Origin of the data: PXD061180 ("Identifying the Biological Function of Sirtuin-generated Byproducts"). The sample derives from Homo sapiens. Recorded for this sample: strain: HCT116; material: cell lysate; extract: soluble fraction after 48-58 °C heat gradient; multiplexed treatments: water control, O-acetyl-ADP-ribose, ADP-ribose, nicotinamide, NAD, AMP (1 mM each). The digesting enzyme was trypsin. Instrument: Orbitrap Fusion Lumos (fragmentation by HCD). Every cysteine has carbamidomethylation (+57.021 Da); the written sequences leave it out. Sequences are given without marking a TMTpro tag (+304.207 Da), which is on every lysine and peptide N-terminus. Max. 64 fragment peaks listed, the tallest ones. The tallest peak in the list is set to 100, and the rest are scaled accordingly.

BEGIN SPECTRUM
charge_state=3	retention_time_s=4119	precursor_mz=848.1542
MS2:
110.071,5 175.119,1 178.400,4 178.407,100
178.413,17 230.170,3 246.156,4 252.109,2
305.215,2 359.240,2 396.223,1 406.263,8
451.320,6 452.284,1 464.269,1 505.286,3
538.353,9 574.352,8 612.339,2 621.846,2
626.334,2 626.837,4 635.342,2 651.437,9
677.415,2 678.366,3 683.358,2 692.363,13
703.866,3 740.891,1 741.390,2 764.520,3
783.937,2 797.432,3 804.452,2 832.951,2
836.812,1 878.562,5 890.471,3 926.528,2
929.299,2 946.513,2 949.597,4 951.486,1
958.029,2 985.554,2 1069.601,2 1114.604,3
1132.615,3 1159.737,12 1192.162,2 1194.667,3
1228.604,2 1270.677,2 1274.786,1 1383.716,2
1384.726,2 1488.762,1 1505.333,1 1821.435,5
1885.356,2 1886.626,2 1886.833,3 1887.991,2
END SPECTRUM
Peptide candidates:
* TPAPATTTSHNPLANILSK | firm, 99%
Modified residues: only the fixed ones
Molecular formula: C100[13C]14H190N26[15N]4O34
Theoretical neutral mass: 2541.4412 Da
Error: -0.2 ppm
Intensity explained: 37%
Cleavages seen: 12 of 18
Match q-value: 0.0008
Species: Homo sapiens
Residues the ladder does not order: P2-A3, P4-S9
Ions assigned: 692.36 is b11^2+, 1159.74 is y8, 538.35 is y2, 651.44 is y3, 406.26 is b1, 574.35 is b3, 451.32 is y1, 110.07 is imm H, 878.56 is y5, 949.60 is y6, 1114.60 is b9-18, 1132.62 is b9, 764.52 is y4, 797.43 is b13^2+, 305.22 is tag ion, 946.51 is b16^2+, 832.95 is b14^2+, 635.34 is b10^2+, 626.33 is b10-18^2+, 741.39 is b12^2+ M+1, 1384.73 is b11 M+1, 1383.72 is b11, 926.53 is b7-18, 683.36 is b11-18^2+, 740.89 is b12^2+, 396.22 is NPLA internal